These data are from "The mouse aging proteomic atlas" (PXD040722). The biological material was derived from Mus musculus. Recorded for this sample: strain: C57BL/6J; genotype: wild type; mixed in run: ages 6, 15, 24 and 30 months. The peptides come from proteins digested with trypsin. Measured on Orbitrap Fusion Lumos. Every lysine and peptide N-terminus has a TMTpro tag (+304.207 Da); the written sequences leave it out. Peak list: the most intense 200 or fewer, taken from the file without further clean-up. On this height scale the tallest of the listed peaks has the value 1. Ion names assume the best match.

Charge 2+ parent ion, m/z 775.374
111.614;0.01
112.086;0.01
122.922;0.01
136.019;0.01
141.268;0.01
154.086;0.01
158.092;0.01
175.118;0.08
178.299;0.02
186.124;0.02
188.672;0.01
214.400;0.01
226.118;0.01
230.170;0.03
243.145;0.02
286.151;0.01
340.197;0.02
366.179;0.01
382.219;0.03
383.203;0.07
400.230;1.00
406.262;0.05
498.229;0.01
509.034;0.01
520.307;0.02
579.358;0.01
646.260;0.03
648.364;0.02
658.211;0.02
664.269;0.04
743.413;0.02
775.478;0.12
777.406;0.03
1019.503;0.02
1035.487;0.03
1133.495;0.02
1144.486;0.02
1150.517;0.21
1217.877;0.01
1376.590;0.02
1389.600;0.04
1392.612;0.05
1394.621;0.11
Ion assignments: imm(R-NH3) = 112.086, y1-NH3+ = 158.092, y1+ = 175.118, int(PGA) = 226.118, y3-NH3+ = 286.151, y4-H2O+ = 382.219, y4-NH3+ = 383.203, y4+ = 400.230, b1+ = 406.262, y5-NH3+ = 498.229, b2+ = 520.307, b3+ = 648.364, b4+ = 777.406, b6+ = 1035.487, b7-NH3+ = 1133.495, y10+ = 1144.486, b7+ = 1150.517
Peptide matches:
1) TNQEEEDPGAR (99%)
Mods: only the fixed ones; Calculated mass: 1548.7341 Da; Matched intensity: 71%; Stretches of unproven order: P8-A10